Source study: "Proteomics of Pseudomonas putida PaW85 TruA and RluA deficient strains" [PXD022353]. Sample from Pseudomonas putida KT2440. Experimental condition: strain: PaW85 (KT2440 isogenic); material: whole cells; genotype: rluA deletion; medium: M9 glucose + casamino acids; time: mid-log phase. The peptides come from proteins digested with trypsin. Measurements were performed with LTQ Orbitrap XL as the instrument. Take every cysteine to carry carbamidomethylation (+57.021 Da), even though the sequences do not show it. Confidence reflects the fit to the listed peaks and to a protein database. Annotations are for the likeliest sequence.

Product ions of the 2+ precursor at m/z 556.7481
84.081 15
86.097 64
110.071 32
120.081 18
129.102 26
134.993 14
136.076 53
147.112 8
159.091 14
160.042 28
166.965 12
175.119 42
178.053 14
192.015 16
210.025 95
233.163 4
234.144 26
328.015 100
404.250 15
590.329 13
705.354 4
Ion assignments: K-NH3 immonium 84.08; y1-H2O 129.10; Y immonium 136.08; y1 147.11; W immonium 159.09; y2 234.14; y4 404.25; y5 590.33; y6 705.35
Likeliest peptide: EDYDWAVSK
Estimated confidence: very strong
Chemical formula: C50H69N11O18
Mass error: -0.5 ppm
Cleavages seen: 5 of 8
Taxon: Pseudomonas putida
Neutral mass: 1111.482 Da
Stretches of unproven order: E1-Y3, A6-V7